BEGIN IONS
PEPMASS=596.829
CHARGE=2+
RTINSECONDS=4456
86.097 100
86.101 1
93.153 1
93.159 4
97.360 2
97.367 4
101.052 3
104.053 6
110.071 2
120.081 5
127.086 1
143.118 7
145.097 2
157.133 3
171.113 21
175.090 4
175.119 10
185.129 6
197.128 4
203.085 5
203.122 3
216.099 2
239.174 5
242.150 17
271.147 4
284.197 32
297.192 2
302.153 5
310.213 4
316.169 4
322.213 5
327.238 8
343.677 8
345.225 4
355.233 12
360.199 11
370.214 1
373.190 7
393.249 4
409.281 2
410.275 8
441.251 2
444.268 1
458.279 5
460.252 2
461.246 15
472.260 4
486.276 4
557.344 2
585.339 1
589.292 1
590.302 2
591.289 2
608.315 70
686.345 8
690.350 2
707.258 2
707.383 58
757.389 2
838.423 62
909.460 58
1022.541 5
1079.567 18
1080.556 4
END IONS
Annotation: [(175.119, "y1"), (360.199, "y3"), (461.246, "y4"), (608.315, "y5"), (707.383, "y6"), (838.423, "y7"), (909.460, "y8"), (1022.541, "y9"), (1079.567, "y10"), (171.113, "b2"), (284.197, "b3"), (355.233, "b4"), (486.276, "b5"), (585.339, "b6"), (590.302, "y5-H2O"), (591.289, "y5-NH3"), (690.350, "y6-NH3"), (143.118, "a2"), (327.238, "a4"), (458.279, "a5"), (557.344, "a6"), (157.133, "internal LA-CO"), (175.090, "internal AM-CO"), (185.129, "internal LA"), (203.085, "internal AM"), (242.150, "internal GLA"), (302.153, "internal AMV"), (316.169, "internal LAM"), (373.190, "internal GLAM"), (86.097, "immonium L/I"), (104.053, "immonium M"), (120.081, "immonium F")]
Putative peptide: LGLAMVFTGQR
Reliability: 0.99
PTMs: none | Share of listed intensity explained: 85% | From protein: Bifunctional purine biosynthesis protein PurH (purH, A1B5K8) | Protein positions: 515-525 | Species: Paracoccus denitrificans | Observed mass: 1191.643 Da | Order not shown by the fragments: G9-Q10

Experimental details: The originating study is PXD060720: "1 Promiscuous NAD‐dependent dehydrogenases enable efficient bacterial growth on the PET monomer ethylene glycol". This one is from Paracoccus denitrificans SD1. The sample: material: cells. Proteolysis was carried out with trypsin. Precursors were fragmented using HCD; instrument: Orbitrap Exploris 480.